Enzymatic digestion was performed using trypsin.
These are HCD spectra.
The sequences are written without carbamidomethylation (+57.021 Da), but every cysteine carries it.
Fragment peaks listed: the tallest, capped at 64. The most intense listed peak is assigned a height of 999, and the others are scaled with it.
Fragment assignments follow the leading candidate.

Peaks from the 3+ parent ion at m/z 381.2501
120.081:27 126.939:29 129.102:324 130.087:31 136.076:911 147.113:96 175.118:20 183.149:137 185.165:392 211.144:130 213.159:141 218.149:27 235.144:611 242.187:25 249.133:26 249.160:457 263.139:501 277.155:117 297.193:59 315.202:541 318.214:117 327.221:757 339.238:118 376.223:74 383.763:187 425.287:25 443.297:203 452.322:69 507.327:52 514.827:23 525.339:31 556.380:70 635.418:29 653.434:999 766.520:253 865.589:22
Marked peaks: y1-H2O+ = 129.10, y1-NH3+ = 130.09, Imm-Y = 136.08, y1+ = 147.11, internal LP-CO = 183.15, internal VL-CO = 185.17, internal LP = 211.14, internal VL = 213.16, y2+ = 218.15, internal YV-CO = 235.14, internal IK = 242.19, a2+ = 249.16, internal YV = 263.14, b2+ = 277.16, y3-H2O+ = 297.19, y3+ = 315.20, y6++ = 327.22, internal PIK = 339.24, b3+ = 376.22, y7++ = 383.76, y4-H2O+ = 425.29, y4+ = 443.30, internal LPIK = 452.32, internal PIKPA = 507.33, y9++ = 514.83, y5+ = 556.38, y6+ = 653.43, y7+ = 766.52, y8+ = 865.59
Leading candidate: LYVLPIKPAK
ID confidence: 70%
Not ruled out: LYVLPLKPAK (prob. 25%)